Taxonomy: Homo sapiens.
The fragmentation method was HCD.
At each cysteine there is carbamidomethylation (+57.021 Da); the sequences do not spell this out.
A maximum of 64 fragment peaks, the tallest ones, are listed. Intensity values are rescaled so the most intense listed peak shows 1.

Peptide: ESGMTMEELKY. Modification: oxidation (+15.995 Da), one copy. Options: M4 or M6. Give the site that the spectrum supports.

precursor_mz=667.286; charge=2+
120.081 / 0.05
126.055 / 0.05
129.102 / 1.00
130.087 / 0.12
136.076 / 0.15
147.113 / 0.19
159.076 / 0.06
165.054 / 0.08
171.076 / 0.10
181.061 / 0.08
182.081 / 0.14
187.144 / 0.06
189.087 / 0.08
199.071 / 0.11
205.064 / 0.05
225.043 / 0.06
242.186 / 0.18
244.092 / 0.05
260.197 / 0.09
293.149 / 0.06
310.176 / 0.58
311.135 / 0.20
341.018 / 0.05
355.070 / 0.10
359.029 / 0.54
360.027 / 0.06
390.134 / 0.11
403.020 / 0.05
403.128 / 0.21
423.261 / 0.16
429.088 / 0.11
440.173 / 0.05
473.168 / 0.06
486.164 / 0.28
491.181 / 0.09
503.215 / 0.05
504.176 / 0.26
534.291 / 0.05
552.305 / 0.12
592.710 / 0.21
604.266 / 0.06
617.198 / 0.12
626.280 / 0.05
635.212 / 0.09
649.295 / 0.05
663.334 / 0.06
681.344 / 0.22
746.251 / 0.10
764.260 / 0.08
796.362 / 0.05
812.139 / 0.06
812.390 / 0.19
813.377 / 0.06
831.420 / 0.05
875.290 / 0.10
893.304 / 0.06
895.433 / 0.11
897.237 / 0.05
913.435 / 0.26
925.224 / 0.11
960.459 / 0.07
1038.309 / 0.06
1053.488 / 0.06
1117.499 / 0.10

The site is M4: ESGM(+15.99)TMEELKY. y(6) at 812.390 and y(7) at 913.435 can be matched with the modification on M4, but not with it on M6.

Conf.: confident, 99%
Annotation:
mz,ion
136.08,imm. Y
182.08,y(1)
189.09,a(2)
199.07,b(2)-H2O
293.15,y(2)-NH3
310.18,y(2)
390.13,MEE internal
403.13,b(4)-H2O
423.26,y(3)
491.18,TMEE internal
503.22,MEEL internal
504.18,b(5)-H2O
534.29,y(4)-H2O
552.31,y(4)
635.21,b(6)-H2O
663.33,y(5)-H2O
681.34,y(5)
764.26,b(7)-H2O
812.39,y(6)
893.30,b(8)-H2O
895.43,y(7)-H2O
913.44,y(7)
1053.49,y(9)-CH4SO
1117.50,y(9)